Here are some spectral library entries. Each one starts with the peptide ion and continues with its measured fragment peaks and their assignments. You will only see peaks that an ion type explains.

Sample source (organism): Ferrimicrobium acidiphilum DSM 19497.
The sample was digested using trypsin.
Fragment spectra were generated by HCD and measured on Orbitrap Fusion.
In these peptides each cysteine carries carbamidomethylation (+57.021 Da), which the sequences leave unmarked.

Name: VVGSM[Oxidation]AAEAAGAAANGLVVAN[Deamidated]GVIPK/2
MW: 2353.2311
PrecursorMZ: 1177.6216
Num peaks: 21
244.166 55 y(2)
513.341 48 y(5)
628.364 25 y(6)
632.314 20 b(7)
699.403 49 y(7)
761.347 24 b(8)
798.475 33 y(8)
832.388 25 b(9)
903.414 26 b(10)
1031.483 31 b(12)
1067.652 31 y(11)
1102.540 18 b(13)
1181.683 31 y(12)
1252.727 45 y(13)
1323.762 50 y(14)
1394.808 32 y(15)
1451.823 100 y(16)
1522.865 67 y(17)
1593.903 51 y(18)
1722.966 20 y(19)
1793.954 22 y(20)
Reliability: confident

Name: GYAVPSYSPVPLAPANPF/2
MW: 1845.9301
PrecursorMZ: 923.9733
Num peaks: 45
169.096 3 internal AP
193.097 4 a(2)
221.092 17 b(2)
263.139 100 y(2)
282.181 4 internal PLA
283.140 37 internal PAN
292.129 67 b(3)
330.145 2 internal PSY-H2O
348.155 4 internal PSY
354.177 9 internal APAN
359.172 3 y(3)-H2O
360.157 4 y(3)-NH3
363.202 12 a(4)
377.182 16 y(3)
391.198 16 b(4)
435.188 7 internal PSYS
478.303 5 internal PVPLA
488.249 2 b(5)
528.246 5 y(5)-NH3
545.273 79 y(5)
564.315 17 internal PLAPAN
616.310 31 y(6)
631.309 29 internal PSYSPV
710.348 3 a(7)
729.387 2 y(7)
738.345 13 b(7)
807.369 4 b(8)-H2O
825.381 13 b(8)
826.446 61 y(8)
993.503 4 a(10)
1003.486 5 b(10)-H2O
1021.499 30 b(10)
1109.600 24 y(11)
1213.627 2 b(12)-H2O
1231.637 14 b(12)
1274.681 4 a(13)
1284.661 7 b(13)-H2O
1302.673 52 b(13)
1439.720 8 y(14)-NH3
1456.746 54 y(14)
1470.762 8 b(15)
1556.807 3 a(16)
1566.797 3 b(16)-H2O
1567.790 5 b(16)-NH3
1584.804 34 b(16)
Reliability: confident